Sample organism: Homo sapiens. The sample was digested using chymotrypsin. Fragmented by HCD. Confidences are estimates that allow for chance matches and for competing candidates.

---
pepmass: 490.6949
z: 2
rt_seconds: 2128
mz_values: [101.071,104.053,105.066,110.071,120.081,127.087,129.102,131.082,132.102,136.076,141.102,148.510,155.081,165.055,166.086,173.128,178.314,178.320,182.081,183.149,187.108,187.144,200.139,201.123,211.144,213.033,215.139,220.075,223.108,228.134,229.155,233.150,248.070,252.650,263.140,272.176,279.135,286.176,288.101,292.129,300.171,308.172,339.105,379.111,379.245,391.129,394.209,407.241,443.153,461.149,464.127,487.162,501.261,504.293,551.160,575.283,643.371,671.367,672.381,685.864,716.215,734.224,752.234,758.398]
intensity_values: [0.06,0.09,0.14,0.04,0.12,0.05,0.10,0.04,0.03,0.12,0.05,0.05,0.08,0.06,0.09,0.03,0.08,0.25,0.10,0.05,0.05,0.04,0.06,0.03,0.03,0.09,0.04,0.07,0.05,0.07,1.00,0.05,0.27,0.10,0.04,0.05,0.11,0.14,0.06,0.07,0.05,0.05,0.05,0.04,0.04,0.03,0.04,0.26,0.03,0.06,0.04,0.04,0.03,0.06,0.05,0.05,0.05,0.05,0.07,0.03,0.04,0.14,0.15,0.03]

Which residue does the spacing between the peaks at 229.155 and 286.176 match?
They sit 57.021 apart, and that matches glycine (G) (residue mass 57.021).

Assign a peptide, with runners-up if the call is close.
SC(+57.02)MGDSGGPL (0.99)

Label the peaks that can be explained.
imm(M) (104.053), y1 (132.102), y2-H2O (211.144), a2 (220.075), y2 (229.155), b2 (248.070), y3 (286.176), b3 (379.111), internal MGDS (391.129), internal C(+57.02)MGD (464.127), b5 (551.160), b8-H2O (734.224), b8 (752.234)

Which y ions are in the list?
y1, y2 and y3.

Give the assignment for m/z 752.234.
m/z 752.234 is b8: the first 8 residues (SCMGDSGG), charge 1+.